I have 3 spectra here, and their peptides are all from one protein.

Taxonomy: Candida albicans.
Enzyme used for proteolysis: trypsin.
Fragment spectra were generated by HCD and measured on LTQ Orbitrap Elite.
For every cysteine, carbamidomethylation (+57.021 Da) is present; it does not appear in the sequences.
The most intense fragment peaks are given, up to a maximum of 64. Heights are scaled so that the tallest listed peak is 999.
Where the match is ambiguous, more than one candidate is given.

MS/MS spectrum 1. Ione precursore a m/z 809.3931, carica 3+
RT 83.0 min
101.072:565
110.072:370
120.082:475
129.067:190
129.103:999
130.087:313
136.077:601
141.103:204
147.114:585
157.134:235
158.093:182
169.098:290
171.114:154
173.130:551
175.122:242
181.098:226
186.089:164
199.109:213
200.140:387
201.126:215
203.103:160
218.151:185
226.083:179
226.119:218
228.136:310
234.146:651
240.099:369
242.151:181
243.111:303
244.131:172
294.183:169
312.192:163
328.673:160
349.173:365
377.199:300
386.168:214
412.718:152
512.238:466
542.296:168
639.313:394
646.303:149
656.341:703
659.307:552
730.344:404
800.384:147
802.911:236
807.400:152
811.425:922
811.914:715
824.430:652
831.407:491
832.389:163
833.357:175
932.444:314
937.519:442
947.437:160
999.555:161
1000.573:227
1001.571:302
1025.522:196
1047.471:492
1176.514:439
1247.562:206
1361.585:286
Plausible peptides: {"DKINANPAIQNAEDTTAFYDSK": "confident"}
Ions assigned: {"147.11": "y1 +K", "234.15": "y2 +S", "349.17": "y3 +D", "512.24": "y4 +Y", "659.31": "y5 +F", "730.34": "y6 +A", "932.44": "y8 +TT", "1047.47": "y9 +D", "1176.51": "y10 +E", "1361.59": "y12 +NA", "244.13": "b2 +DK", "542.30": "b5 +INA", "656.34": "b6 +N", "328.67": "b6^2+", "377.20": "b7^2+ +P", "824.43": "b8 +A", "412.72": "b8^2+", "937.52": "b9 +I", "129.10": "y1-18", "130.09": "y1-17", "226.12": "b2-18", "639.31": "b6-17", "807.40": "b8-17", "141.10": "internal-PA-28", "158.09": "internal-NA-28", "169.10": "internal-PA", "186.09": "internal-NA", "200.14": "internal-IN-28", "203.10": "internal-TT", "228.14": "internal-IN", "242.15": "internal-IQ", "243.11": "internal-QN", "101.07": "Q immonium", "120.08": "F immonium", "136.08": "Y immonium"}

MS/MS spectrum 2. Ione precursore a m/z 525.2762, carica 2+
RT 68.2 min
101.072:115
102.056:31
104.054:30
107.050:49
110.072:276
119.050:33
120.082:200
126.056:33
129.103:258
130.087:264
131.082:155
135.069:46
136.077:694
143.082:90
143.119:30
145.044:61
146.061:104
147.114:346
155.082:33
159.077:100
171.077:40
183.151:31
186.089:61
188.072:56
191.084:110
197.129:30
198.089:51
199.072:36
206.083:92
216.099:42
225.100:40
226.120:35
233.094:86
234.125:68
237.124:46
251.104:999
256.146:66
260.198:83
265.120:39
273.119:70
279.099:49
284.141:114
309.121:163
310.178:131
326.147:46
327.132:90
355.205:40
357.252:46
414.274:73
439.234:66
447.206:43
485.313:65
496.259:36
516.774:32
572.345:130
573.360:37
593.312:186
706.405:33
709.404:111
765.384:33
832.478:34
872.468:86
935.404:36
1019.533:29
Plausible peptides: {"QSQLPWYK": "confident"}
Ions assigned: {"147.11": "y1 +K", "310.18": "y2 +Y", "496.26": "y3 +W", "593.31": "y4 +P", "216.10": "b2 +QS", "129.10": "y1-18", "130.09": "y1-17", "198.09": "b2-18", "199.07": "b2-17", "326.15": "b3-18", "327.13": "b3-17", "439.23": "b4-18", "101.07": "a1", "447.21": "internal-PWY", "136.08": "Y immonium"}
Further peaks fit a co-eluting peptide: DYSANFYHSAGPLK (3+), giving y2 260.20, b2 279.10, y3 357.25, y4 414.27, y5 485.31, y6 572.35, y7 709.40, y8 872.47, y9 1019.53

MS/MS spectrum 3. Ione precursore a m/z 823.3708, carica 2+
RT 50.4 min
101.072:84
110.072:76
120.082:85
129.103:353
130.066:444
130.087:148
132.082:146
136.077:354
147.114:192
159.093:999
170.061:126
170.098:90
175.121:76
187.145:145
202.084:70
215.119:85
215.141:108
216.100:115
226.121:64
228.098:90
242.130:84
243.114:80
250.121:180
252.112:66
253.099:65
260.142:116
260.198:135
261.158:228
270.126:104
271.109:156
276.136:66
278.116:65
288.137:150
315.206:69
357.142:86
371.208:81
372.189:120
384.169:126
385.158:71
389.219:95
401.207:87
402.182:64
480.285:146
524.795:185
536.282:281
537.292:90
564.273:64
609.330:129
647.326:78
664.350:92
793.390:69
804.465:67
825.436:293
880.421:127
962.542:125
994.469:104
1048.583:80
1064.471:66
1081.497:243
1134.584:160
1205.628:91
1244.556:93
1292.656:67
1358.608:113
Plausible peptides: {"WTNYSNSEQFQNK": "confident"}
Ions assigned: {"147.11": "y1 +K", "261.16": "y2 +N", "389.22": "y3 +Q", "536.28": "y4 +F", "664.35": "y5 +Q", "793.39": "y6 +E", "880.42": "y7 +S", "994.47": "y8 +N", "1081.50": "y9 +S", "1244.56": "y10 +Y", "1358.61": "y11 +N", "288.14": "b2 +WT", "402.18": "b3 +N", "129.10": "y1-18", "130.09": "y1-17", "371.21": "y3-18", "372.19": "y3-17", "647.33": "y5-17", "1064.47": "y9-17", "270.13": "b2-18", "384.17": "b3-18", "385.16": "b3-17", "260.14": "a2", "202.08": "internal-SN", "216.10": "internal-TN", "250.12": "internal-NY-28", "276.14": "internal-QF", "278.12": "internal-NY", "101.07": "Q immonium", "120.08": "F immonium", "136.08": "Y immonium", "159.09": "W immonium"}

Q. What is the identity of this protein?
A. RNA methyltransferase (CAALFM_C403780CA, A0A1D8PLX3).

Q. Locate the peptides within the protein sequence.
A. QSQLPWYK (52-59), WTNYSNSEQFQNK (61-73), DKINANPAIQNAEDTTAFYDSK (199-220).

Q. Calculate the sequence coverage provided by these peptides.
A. That is 43 of 444 residues, so 10%.